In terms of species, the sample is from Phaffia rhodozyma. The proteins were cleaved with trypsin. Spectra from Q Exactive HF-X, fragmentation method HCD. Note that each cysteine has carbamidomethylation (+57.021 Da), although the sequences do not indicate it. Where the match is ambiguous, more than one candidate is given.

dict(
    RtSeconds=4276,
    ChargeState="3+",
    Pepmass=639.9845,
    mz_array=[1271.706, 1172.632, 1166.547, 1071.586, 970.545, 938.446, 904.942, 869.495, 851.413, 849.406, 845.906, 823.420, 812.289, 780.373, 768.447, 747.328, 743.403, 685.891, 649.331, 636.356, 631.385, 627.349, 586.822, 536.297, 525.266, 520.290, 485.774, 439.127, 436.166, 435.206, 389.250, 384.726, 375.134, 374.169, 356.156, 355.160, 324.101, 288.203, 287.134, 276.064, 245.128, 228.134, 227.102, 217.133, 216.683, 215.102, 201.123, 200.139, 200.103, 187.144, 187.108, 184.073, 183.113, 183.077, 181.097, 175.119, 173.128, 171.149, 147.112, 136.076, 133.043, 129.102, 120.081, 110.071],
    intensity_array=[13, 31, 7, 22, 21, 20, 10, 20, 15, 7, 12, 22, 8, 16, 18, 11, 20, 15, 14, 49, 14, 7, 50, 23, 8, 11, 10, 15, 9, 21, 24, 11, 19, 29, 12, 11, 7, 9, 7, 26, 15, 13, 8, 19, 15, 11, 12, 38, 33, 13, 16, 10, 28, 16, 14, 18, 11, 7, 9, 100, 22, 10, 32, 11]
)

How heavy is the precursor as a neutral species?
It comes to 1916.932 Da, via (m/z − 1.00728) × 3.

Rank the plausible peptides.
QVPEQGIDLSAMEMK(+114.04)K
Certainty: high

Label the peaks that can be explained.
mz,ion
200.139,a2
389.250,y2
938.446,y7
780.373,y5
851.413,y6
649.331,y4
228.134,b2
845.906,y14++
520.290,y3
129.102,y1-H2O
147.112,y1
1166.547,y9
849.406,b8-H2O

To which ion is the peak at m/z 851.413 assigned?
The ion y6 accounts for m/z 851.413: the last 6 residues (AMEMKK), charge 1+.

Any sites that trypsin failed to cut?
Missed sites: 0.

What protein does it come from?
5-methyltetrahydropteroyltriglutamate--homocysteine S-methyltransferase (A0A0F7SQW7), residues 102 to 117.